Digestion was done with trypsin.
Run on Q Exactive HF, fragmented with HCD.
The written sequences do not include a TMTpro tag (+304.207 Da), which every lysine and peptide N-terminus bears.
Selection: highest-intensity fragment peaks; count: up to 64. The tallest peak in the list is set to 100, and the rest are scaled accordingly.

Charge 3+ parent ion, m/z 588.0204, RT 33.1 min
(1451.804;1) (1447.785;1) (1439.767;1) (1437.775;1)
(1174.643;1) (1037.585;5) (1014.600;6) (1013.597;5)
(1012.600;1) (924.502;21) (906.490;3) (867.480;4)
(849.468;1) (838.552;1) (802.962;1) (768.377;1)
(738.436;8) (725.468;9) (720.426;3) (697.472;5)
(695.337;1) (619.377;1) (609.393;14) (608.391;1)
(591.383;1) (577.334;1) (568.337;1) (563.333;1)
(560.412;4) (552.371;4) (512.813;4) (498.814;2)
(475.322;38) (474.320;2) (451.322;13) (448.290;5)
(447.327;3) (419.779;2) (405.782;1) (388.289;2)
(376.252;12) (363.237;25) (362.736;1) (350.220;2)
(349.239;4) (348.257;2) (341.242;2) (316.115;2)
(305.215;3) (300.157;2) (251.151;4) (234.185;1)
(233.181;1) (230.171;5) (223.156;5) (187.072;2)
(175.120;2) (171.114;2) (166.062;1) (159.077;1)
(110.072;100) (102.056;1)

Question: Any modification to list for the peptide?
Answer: No modification to report.

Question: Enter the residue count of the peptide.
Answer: It has 11 residues.

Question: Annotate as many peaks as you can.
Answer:
451.322,y1 +K
552.371,y2 +T
609.393,y3 +G
738.436,y4 +E
867.480,y5 +E
924.502,y6 +G
1037.585,y7 +I
1174.643,y8 +H
376.252,b1 +A
475.322,b2 +V
725.468,b4 +LH
363.237,b4++
838.552,b5 +I
419.779,b5++
448.290,b6++ +G
512.813,b7++ +E
577.334,b8++ +E
591.383,y3-H2O
720.426,y4-H2O
849.468,y5-H2O
906.490,y6-H2O
348.257,a1
447.327,a2
560.412,a3
697.472,a4
159.077,internal GT
171.114,internal IG
187.072,internal GE
223.156,internal LH-CO
251.151,internal LH
300.157,internal IGE
316.115,internal GEE
350.220,internal VLH
102.056,imm(E)
110.072,imm(H)
305.215,tag ion

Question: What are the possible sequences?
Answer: AVLHIGEEGTK
Chance of being right: 0.99
Runners-up: none

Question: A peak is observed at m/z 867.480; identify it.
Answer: Ion y5 is the peak at m/z 867.480: the last 5 residues (EEGTK), charge 1+.